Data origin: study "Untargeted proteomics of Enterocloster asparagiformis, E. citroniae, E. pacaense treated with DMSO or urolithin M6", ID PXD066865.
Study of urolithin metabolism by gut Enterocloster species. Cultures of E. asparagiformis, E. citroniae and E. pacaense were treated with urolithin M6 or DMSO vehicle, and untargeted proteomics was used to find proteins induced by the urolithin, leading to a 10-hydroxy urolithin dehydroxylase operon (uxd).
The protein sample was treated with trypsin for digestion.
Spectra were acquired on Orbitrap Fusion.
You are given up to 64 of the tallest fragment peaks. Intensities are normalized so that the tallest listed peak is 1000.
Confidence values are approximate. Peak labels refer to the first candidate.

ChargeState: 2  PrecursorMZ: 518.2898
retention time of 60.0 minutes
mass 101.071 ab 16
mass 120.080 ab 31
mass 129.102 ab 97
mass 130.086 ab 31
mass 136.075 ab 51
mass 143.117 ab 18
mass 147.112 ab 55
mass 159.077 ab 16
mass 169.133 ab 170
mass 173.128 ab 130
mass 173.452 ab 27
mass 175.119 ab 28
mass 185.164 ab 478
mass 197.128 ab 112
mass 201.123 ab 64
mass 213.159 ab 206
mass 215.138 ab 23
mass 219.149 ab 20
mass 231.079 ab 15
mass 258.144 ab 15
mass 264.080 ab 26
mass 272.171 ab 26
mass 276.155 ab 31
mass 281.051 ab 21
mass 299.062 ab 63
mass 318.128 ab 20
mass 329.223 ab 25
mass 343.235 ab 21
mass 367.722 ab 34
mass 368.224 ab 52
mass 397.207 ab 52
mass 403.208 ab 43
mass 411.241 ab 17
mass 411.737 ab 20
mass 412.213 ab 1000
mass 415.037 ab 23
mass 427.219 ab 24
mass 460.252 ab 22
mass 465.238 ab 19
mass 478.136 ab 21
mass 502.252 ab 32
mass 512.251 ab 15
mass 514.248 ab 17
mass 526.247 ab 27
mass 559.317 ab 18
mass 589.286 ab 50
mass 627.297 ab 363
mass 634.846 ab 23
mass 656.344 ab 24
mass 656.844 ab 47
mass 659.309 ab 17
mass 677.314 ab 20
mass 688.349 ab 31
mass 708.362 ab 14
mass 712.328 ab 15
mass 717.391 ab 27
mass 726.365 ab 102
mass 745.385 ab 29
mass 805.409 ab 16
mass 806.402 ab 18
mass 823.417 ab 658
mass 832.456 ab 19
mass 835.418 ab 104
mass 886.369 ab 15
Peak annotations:
129.102,y1-18
130.086,y1-17
136.075,imm. Y
147.112,y1
169.133,int. VP-28
173.128,int. VT-28
185.164,a2
197.128,int. VP
201.123,int. VT
213.159,b2
318.128,int. TES
397.207,y3
403.208,y7-18(2+)
412.213,y7(2+)
427.219,int. PVTE
514.248,int. PVTES
526.247,y4
627.297,y5
677.314,int. PVTESY
726.365,y6
805.409,y7-18
823.417,y7
Leading candidate: IVPVTESYK (prob. 99%)
Mods: none
Monoisotopic mass: 1034.5648 Da
Error: +0.2 ppm
Cleavages seen: 6 of 8
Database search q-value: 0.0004
Order not fixed by the main ion series: I1-V2, S7-Y8